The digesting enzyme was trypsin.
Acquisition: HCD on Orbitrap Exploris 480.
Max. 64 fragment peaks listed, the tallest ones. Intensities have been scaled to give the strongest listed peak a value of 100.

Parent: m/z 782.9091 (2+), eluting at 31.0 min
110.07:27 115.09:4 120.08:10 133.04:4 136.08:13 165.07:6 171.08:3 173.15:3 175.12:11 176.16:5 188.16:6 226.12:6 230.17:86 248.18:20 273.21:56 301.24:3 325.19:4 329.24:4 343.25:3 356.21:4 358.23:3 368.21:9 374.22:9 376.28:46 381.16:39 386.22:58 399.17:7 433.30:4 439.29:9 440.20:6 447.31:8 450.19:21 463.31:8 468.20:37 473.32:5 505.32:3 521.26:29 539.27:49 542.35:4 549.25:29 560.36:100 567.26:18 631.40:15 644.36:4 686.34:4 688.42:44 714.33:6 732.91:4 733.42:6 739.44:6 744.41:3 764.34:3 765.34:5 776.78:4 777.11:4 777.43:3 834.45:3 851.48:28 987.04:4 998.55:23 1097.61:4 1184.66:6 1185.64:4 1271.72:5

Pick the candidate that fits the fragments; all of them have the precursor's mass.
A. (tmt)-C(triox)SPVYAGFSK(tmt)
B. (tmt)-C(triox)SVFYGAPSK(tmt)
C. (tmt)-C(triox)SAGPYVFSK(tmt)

(B)

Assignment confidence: probable, 90%
Interpreted peaks:
* 560.36 = y3
* 230.17 = whole tag
* 539.27 = a3
* 376.28 = y1
* 688.42 = y5
* 381.16 = b1
* 468.20 = b2
* 549.25 = b3-H2O
* 851.48 = y6
* 998.55 = y7
* 450.19 = b2-H2O
* 567.26 = b3
* 631.40 = y4
* 136.08 = imm. Y
* 120.08 = imm. F
* 463.31 = y2
* 226.12 = int(GAP)
* 714.33 = b4
* 440.20 = a2
* 686.34 = a4
* 1097.61 = y8
* 542.35 = y3-H2O
* 834.45 = y6-NH3